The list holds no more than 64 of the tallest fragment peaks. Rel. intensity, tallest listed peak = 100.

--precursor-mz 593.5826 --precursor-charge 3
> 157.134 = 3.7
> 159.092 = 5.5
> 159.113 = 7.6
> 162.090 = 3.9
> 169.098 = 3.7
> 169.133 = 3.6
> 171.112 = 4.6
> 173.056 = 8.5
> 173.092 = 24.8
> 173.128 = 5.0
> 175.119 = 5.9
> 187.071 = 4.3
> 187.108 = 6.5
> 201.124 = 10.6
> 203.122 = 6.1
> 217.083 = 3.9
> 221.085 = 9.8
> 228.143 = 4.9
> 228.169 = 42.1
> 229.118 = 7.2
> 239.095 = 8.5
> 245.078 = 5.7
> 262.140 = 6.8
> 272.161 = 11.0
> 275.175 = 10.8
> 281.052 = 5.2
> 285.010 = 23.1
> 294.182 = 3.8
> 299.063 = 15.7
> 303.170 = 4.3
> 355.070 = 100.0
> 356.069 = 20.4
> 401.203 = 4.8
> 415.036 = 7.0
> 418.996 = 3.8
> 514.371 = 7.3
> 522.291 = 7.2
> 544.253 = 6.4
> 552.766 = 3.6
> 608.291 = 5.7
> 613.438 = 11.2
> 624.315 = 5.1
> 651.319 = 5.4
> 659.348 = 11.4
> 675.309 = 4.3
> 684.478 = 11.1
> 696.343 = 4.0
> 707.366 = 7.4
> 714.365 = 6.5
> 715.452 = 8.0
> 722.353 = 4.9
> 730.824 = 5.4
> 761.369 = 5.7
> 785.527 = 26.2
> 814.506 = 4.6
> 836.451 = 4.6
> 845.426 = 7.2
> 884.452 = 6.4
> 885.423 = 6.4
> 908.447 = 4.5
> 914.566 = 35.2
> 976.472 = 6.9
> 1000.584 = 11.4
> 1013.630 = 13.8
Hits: {"DGEEDEQMWHFLDK": 0.90}
Molecular formula: C77H107N19O28S; Mass error: +0.3 ppm; Explained intensity: 11%; Bond coverage: 7 of 13; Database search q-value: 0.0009; Species: Equus caballus; Order not shown by the fragments: D1-G2, E3-E6, F11-L12, D13-K14
Assigned peaks: y5 = 659.348; b2 = 173.056; y6 = 845.426; y4 = 522.291; y7 = 976.472; y2 = 262.140; y8-NH3++ = 544.253; y9-H2O++ = 608.291; immonium W = 159.092; y8++ = 552.766
Probable second peptide in the scan: TAVETAVLLLR (2+), giving b2 = 173.092; y1 = 175.119; b3 = 272.161; b4 = 401.203; y4 = 514.371; y5 = 613.438; y6 = 684.478; y7 = 785.527; y8 = 914.566; y9 = 1013.630

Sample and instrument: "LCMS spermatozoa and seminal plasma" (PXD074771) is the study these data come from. Organism: Equus caballus. The sample: material: spermatozoa (semen pellet). Digestion protease: trypsin. Instrument: Q Exactive HF (fragmentation by HCD).